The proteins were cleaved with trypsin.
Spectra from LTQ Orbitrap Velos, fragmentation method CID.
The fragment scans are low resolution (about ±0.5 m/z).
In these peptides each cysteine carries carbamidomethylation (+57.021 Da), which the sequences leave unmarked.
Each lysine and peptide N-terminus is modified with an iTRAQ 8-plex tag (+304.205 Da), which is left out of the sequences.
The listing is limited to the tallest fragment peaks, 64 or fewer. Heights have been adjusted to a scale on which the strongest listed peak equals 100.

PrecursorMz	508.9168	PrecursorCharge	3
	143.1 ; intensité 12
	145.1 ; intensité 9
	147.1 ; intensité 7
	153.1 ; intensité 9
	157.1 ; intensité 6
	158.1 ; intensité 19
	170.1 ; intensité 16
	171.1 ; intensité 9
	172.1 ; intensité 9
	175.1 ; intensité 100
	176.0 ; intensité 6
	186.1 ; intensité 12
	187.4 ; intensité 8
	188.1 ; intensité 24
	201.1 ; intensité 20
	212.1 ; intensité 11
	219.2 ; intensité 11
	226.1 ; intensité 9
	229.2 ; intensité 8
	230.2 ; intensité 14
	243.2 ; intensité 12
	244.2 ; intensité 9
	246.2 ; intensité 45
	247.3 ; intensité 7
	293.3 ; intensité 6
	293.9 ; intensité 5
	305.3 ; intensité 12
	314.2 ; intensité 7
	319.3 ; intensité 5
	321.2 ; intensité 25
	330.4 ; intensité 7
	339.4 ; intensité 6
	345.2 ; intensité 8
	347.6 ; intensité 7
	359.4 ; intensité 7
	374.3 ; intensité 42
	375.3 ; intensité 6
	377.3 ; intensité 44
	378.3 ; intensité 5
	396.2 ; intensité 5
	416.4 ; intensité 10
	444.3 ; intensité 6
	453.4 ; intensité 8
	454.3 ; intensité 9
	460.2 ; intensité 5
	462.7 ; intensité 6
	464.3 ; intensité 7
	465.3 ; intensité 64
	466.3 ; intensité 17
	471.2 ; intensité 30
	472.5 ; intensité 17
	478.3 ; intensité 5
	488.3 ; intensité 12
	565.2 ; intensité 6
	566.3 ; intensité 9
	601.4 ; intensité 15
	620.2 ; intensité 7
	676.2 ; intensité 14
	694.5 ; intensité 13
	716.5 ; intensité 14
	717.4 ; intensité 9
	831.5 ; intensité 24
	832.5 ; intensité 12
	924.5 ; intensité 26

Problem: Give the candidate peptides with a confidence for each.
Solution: CTQDDINQAR, probability 99%

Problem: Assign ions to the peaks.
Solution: 175.1 (y1); 246.2 (y2); 374.3 (y3); 488.3 (y4); 601.4 (y5); 716.5 (y6); 831.5 (y7); 416.4 (y7^2); 465.3 (b1); 566.3 (b2); 694.5 (b3); 924.5 (b5); 462.7 (b5^2); 676.2 (b9^2); 157.1 (y1-H2O); 158.1 (y1-NH3); 229.2 (y2-NH3); 471.2 (y4-NH3 or y8-H2O^2); 375.3 (y3 isotope); 466.3 (b1 isotope); 832.5 (y7 isotope)

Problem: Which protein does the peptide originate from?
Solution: Epidermal growth factor receptor substrate 15-like 1 (Eps15l1, A0A8I6A726, Rattus norvegicus), residues 535 to 544.

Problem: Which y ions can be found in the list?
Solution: y1, y2, y3, y4, y5, y6 and y7.

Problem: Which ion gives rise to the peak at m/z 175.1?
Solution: The ion at m/z 175.1 is y1, corresponding to the last residue (R), charge 1+.

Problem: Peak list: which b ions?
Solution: b1, b2, b3, b5 and b9.